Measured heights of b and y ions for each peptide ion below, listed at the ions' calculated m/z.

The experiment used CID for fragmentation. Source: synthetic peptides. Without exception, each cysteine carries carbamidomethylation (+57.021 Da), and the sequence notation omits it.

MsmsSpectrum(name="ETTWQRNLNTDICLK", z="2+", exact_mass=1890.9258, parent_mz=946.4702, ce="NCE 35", masses=[420.228, 432.218, 458.717, 515.259, 518.225, 533.312, 545.782, 572.281, 622.805, 623.832, 646.283, 648.339, 680.318, 687.862, 736.860, 749.386, 780.901, 802.384, 816.875, 831.425, 863.429, 873.417, 881.949, 916.427, 976.513, 1029.511, 1090.556, 1143.554, 1244.602, 1246.657, 1359.629, 1374.716, 1472.713, 1560.795, 1632.744, 1745.828], heights=[30, 1, 4, 2, 4, 69, 3, 5, 2, 2, 2, 16, 12, 8, 4, 17, 13, 10, 5, 9, 22, 10, 17, 22, 7, 23, 10, 16, 12, 9, 100, 4, 22, 2, 11, 9], annotation=["y3+", "y7++", "b7++", "b8++", "b4+", "y4+", "y9++", "b9++", "b10++", "y10++", "b5+", "y5+", "b11++", "y11++", "b12++", "y6+", "y12++", "b6+", "b13++", "y13++", "y7+", "b14++", "y14++", "b7+", "y8+", "b8+", "y9+", "b9+", "b10+", "y10+", "b11+", "y11+", "b12+", "y12+", "b13+", "b14+"])

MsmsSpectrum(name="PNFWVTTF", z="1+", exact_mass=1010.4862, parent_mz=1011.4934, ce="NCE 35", masses=[359.171, 545.251, 644.319, 653.329, 745.367, 800.398, 846.414, 914.441], heights=[24, 44, 100, 7, 54, 15, 72, 4], annotation=["b3+", "b4+", "b5+", "y5+", "b6+", "y6+", "b7+", "y7+"])

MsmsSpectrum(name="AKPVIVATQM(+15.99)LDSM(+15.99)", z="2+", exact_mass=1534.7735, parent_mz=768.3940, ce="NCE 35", masses=[253.085, 297.192, 368.112, 396.261, 481.196, 509.345, 584.842, 608.413, 628.232, 642.355, 679.450, 685.871, 732.875, 756.290, 780.498, 857.338, 908.556, 928.375, 1027.443, 1055.592, 1140.527, 1168.676, 1283.703, 1336.649, 1370.735], heights=[10, 1, 10, 13, 13, 33, 1, 97, 24, 20, 66, 10, 12, 22, 24, 48, 33, 100, 90, 21, 40, 40, 64, 73, 17], annotation=["y2+", "b3+", "y3+", "b4+", "y4+", "b5+", "b11++", "b6+", "y5+", "b12++", "b7+", "b13++", "y13++", "y6+", "b8+", "y7+", "b9+", "y8+", "y9+", "b10+", "y10+", "b11+", "b12+", "y12+", "b13+"])

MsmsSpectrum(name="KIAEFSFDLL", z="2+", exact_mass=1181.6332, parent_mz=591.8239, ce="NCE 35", masses=[242.186, 245.186, 295.171, 313.223, 360.213, 442.266, 469.735, 507.281, 526.277, 676.366, 741.382, 823.435, 870.424, 938.462, 941.461, 1051.546], heights=[2, 11, 1, 7, 5, 36, 11, 8, 100, 10, 17, 14, 7, 36, 3, 54], annotation=["b2+", "y2+", "b5++", "b3+", "y3+", "b4+", "b8++", "y4+", "b9++", "b6+", "y6+", "b7+", "y7+", "b8+", "y8+", "b9+"])

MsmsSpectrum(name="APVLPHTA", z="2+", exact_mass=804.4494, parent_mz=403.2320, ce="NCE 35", masses=[169.097, 191.103, 213.111, 268.166, 269.653, 308.184, 319.187, 328.162, 358.708, 367.713, 381.250, 425.214, 478.302, 538.298, 615.361, 637.367, 734.420], heights=[25, 5, 8, 20, 2, 2, 6, 6, 37, 100, 38, 45, 3, 34, 8, 52, 2], annotation=["b2+", "y2+", "y4++", "b3+", "y5++", "b6++", "y6++", "y3+", "b7++", "y7++", "b4+", "y4+", "b5+", "y5+", "b6+", "y6+", "y7+"])

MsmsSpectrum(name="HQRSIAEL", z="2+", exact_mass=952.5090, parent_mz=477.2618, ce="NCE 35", masses=[255.133, 266.125, 311.675, 332.182, 347.193, 411.714, 422.226, 445.266, 622.342, 688.399, 693.379, 816.457, 822.422], heights=[1, 4, 5, 1, 20, 100, 2, 2, 7, 13, 13, 19, 5], annotation=["b4++", "b2+", "b5++", "y3+", "b6++", "b7++", "b3+", "y4+", "b5+", "y6+", "b6+", "y7+", "b7+"])

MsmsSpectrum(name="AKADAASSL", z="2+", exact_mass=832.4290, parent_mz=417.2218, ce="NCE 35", masses=[132.102, 200.139, 219.134, 229.124, 264.642, 271.176, 306.166, 351.674, 377.203, 381.703, 386.203, 448.240, 457.241, 528.278, 563.267, 615.310, 634.304, 702.342], heights=[27, 23, 41, 18, 5, 16, 55, 20, 41, 16, 25, 18, 32, 100, 9, 70, 43, 89], annotation=["y1+", "b2+", "y2+", "b5++", "b6++", "b3+", "y3+", "b8++", "y4+", "y8++", "b4+", "y5+", "b5+", "b6+", "y6+", "b7+", "y7+", "b8+"])